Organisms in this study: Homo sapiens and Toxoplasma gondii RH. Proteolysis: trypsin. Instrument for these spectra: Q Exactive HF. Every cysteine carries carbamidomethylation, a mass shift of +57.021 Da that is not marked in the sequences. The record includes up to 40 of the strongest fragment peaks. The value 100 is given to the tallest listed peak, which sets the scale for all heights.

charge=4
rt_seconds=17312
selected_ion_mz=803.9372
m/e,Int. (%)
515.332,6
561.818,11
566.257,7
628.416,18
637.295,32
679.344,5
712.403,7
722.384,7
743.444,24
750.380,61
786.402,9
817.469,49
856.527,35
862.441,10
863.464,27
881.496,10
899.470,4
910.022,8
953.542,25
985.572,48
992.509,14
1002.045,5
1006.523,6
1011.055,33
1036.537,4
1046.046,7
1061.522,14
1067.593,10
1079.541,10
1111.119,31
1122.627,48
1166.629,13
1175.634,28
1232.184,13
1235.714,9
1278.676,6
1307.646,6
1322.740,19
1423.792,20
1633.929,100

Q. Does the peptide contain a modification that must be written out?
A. None to report.

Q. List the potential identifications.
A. HADELALIESLDSGKPITSIHEIDIAGVIR
Estimated confidence: 99%
Could also be: none found

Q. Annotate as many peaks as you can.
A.
515.332: y5
628.416: y6
743.444: y7
856.527: y8
985.572: y9
1122.627: y10
561.818: y10 2+
1235.714: y11
1322.740: y12
1423.792: y13
712.403: y13 2+
1633.929: y15
817.469: y15 2+
910.022: y17 2+
953.542: y18 2+
1011.055: y19 2+
1067.593: y20 2+
1111.119: y21 2+
1175.634: y22 2+
1232.184: y23 2+
566.257: b5
637.295: b6
750.380: b7
863.464: b8
992.509: b9
1079.541: b10
1307.646: b12
1046.046: b20 2+
786.402: b22 3+
862.441: b24 3+
1002.045: y19-H2O 2+
1166.629: y22-H2O 2+
1061.522: b10-H2O
722.384: a7

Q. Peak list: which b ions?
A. b5, b6, b7, b8, b9, b10, b12, b20, b22 and b24.

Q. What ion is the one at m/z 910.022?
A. It is y17 2+ at m/z 910.022: the last 17 residues (GKPITSIHEIDIAGVIR), charge 2+.